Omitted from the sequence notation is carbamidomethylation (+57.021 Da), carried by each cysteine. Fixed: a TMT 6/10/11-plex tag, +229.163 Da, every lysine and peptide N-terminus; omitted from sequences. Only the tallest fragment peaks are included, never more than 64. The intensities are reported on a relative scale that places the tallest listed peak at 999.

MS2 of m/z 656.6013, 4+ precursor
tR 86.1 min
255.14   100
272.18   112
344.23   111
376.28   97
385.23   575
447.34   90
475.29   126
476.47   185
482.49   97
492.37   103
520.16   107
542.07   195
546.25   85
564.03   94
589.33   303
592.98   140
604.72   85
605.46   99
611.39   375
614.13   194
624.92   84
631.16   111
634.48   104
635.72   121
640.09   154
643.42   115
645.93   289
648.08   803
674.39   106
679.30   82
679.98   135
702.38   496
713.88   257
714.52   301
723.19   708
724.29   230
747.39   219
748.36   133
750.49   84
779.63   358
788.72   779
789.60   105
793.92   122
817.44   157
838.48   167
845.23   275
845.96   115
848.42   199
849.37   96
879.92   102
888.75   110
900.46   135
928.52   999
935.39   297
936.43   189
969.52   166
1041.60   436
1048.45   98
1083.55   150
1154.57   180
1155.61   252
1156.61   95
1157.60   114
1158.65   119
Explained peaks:
y4	546.25
y6 +SN	747.39
y7 +T	848.42
y8 +S	935.39
y9 +L	1048.45
b2 +DK	702.38
b5++ +PIA	492.37
b8++ +VGS	614.13
b10++ +MS	723.19
b11++ +M	788.72
b12++ +L	845.23
b13++ +S	888.75
b11-H2O++	779.63
a2	674.39
y6 M+1	748.36
y7 M+1	849.37
y8 M+1	936.43
Putative peptide: DKPIAVGSMSMLSTSNYHAR
How sure: near certain, 99%
Formula: C107[13C]8H189N29[15N]2O34S2; Error: +3.7 ppm; Explained intensity: 33%; Backbone bonds with an ion: 9 of 19; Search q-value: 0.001; Protein: DNA polymerase kappa (POLK, Q9UBT6); Location: 125-144; Observed mass: 2622.376 Da; Order not shown by the fragments: D1-K2, P3-A5, V6-S8, M9-S10, S15-N16, Y17-R20

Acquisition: The origin of the sample is Homo sapiens. Conditions of this sample: run type: fraction series; strain: Jurkat; material: cells; health: T-cell acute lymphoblastic leukemia cell line; time: 4 hours; tmt channels: vehicle (DMSO) x3, ALV1 1 µM, ALV2 1 µM; fraction: 3. Cleavage enzyme: trypsin. MS/MS on Orbitrap Fusion Lumos, fragmentation by CID. Fragment m/z values are accurate only to about 0.5.